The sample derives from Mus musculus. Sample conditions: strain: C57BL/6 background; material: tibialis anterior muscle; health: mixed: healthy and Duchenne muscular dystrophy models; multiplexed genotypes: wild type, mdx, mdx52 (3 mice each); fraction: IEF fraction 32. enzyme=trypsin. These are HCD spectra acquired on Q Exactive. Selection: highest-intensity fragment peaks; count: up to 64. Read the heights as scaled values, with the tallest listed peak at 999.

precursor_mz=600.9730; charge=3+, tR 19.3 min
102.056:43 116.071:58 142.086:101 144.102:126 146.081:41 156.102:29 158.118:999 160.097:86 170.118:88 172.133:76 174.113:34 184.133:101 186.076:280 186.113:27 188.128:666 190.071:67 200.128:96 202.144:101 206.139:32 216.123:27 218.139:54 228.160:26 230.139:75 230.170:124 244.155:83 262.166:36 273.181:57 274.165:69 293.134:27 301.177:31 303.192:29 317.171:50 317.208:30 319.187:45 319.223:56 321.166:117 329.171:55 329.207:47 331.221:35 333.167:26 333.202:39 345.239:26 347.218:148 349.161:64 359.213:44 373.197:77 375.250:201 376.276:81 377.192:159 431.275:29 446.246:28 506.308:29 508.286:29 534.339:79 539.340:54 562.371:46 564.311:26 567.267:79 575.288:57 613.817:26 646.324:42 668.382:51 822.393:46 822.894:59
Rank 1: (+229.16)-ESEASREDEYK(+229.16), 90%
Mods: a TMT 6/10/11-plex tag on the N-terminus and a TMT 6/10/11-plex tag on K11
Formula: C70[13C]8H123N17[15N]2O29
Mass error: +1.6 ppm
Cleavages seen: 7 of 10
Protein match: Protein phosphatase 1 regulatory subunit 12A (Ppp1r12a, Q9DBR7)
Location: 743-753
Species: Mus musculus
Observed mass: 1799.897 Da
Peak annotations: Imm-E at 102.056, intact tag at 230.170, a1 at 331.221, b1 at 359.213, y1 at 376.276, b2 at 446.246, y2 at 539.340, b8++ at 567.267, b3 at 575.288, y8++ at 613.817, b4 at 646.324, y3 at 668.382